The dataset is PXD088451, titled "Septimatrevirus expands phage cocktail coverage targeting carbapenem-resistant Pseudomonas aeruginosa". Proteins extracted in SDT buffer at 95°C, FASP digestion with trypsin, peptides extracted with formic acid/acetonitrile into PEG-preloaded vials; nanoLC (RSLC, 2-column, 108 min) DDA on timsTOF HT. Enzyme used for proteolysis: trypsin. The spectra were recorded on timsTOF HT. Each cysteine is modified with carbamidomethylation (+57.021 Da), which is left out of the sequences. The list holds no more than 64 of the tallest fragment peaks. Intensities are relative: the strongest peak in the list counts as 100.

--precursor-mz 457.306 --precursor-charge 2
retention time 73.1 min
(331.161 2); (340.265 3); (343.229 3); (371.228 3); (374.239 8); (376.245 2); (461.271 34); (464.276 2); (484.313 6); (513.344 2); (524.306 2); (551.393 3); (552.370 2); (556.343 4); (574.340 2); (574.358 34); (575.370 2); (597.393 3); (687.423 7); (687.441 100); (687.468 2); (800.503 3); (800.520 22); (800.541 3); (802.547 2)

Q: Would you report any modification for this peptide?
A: No, none to report.

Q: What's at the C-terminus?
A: K (lysine).

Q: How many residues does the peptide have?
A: Length: 9 residues.

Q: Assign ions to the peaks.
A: 374.239 y4 | 461.271 y5 | 574.358 y6 | 687.441 y7 | 800.520 y8 | 340.265 b3 | 597.393 b6 | 556.343 y6-H2O | 371.228 internal LLSG

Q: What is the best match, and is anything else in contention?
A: LLLLSGIGK [99%]

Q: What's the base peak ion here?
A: The m/z 687.441 peak is y7, meaning the last 7 residues (LLSGIGK), charge 1+.

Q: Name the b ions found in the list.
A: b3 and b6.

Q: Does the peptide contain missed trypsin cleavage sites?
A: No, none.